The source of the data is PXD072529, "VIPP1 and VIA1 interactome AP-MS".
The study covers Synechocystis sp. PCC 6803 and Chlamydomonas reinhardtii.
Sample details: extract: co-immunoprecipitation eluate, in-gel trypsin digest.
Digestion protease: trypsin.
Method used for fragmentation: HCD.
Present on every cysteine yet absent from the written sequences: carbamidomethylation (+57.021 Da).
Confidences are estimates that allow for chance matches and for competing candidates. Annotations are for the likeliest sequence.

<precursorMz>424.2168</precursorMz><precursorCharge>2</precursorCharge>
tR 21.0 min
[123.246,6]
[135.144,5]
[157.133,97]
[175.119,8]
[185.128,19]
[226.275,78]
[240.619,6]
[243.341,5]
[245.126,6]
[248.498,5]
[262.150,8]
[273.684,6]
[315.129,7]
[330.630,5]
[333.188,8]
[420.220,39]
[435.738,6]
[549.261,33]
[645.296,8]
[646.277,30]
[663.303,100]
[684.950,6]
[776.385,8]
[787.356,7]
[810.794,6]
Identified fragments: a2 157.133; y1 175.119; b2 185.128; y2-17 245.126; y2 262.150; y3 333.188; y4 420.220; y5 549.261; y6-18 645.296; y6-17 646.277; y6 663.303; y7 776.385
Rank 1: ALNESASR 99%
Calculated mass: 846.4195 Da
Precursor error: -0.6 ppm
Explained intensity: 71%
Cleavages seen: 7 of 7
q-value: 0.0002
Source protein: malate dehydrogenase (NADP(+)) (NADP-mdh, Q9FNS5)
Location: 181-188
Observed mass: 846.419 Da
Stretches of unproven order: none